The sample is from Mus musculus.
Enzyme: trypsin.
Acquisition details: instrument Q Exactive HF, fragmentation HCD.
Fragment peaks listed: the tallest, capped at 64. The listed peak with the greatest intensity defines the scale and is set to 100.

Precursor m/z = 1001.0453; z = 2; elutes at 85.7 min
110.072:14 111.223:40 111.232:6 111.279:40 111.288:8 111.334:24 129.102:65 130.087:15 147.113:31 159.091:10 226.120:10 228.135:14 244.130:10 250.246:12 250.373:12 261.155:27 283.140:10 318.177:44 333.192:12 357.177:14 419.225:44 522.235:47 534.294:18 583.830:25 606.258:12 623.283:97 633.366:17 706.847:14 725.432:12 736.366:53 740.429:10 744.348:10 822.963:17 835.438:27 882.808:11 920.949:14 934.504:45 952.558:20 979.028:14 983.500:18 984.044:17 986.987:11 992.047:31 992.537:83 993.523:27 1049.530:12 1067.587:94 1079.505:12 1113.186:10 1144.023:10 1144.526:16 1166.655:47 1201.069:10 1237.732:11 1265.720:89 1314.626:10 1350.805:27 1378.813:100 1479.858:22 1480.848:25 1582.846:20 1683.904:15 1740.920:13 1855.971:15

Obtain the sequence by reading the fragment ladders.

The precursor has m/z 1001.0453 and charge 2+, which gives a neutral mass of 2000.076 Da.

Reading from the C-terminal end, the y series starts at water plus a proton (19.018):
y1 147.113: +128.095 = K
y2 261.155: +114.042 = N
y3 318.177: +57.022 = G
y4 419.225: +101.048 = T
y5 522.235: +103.010 = C
y6 623.283: +101.048 = T
y7 736.366: +113.083 = L/I
y8 835.438: +99.072 = V
y9 934.504: +99.066 = V
y10 1049.530: +115.026 = D
Gap between the last y ion and the whole peptide (MH+): 951.55 = an unassigned stretch

Stepping through the b ions from the N-terminus, beginning from a proton (1.007):
b2 228.135: +227.128 = possibly A + R, or L/I + N, or Q + V (order not shown)
b3 357.177: +129.042 = E
b? 725.432: +368.255 = an unassigned stretch
b? 952.558: +227.126 = possibly A + R, or L/I + N, or Q + V (order not shown)
b? 1067.587: +115.029 = D
b? 1166.655: +99.068 = V
b? 1265.720: +99.065 = V
b? 1378.813: +113.093 = L/I
b? 1479.858: +101.045 = T
b? 1683.904: +204.046 = possibly C + T, or G + M(+15.99) (order not shown)
b? 1740.920: +57.016 = G
Delta mass, final b ion to full peptide (MH+ minus water): 242.15 = possibly K + N (order not shown)

That gives [gap 227.128]E[gap 368.255][gap 227.126]DVVLTCTGNK; these steps do not settle the rest. L is written for L/I.

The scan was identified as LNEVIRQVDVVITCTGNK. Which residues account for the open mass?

227.128 = LN (calculated 227.127)
368.255 = VIR (calculated 368.254)
227.126 = QV (calculated 227.127)
Peptide mass: 2000.072 Da (calculated).

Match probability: 0.99
What each peak is:
mz,ion
1378.813,b12
623.283,y6
1067.587,b9
1265.720,b11
992.537,precursor-NH3++
129.102,y1-H2O
736.366,y7
522.235,y5
1166.655,b10
934.504,y9
419.225,y4
318.177,y3
992.047,precursor-H2O++
147.113,y1
835.438,y8
261.155,y2
1350.805,a12
583.830,b10++
1480.848,b13 iso1
1479.858,b13
1582.846,b14
952.558,b8
534.294,b9++
822.963,y15++
633.366,b11++
1683.904,b15
130.087,y1-NH3
357.177,b3
228.135,b2
1740.920,b16
725.432,b6
1049.530,y10
606.258,y6-NH3
1237.732,a11
740.429,b13++
244.130,y2-NH3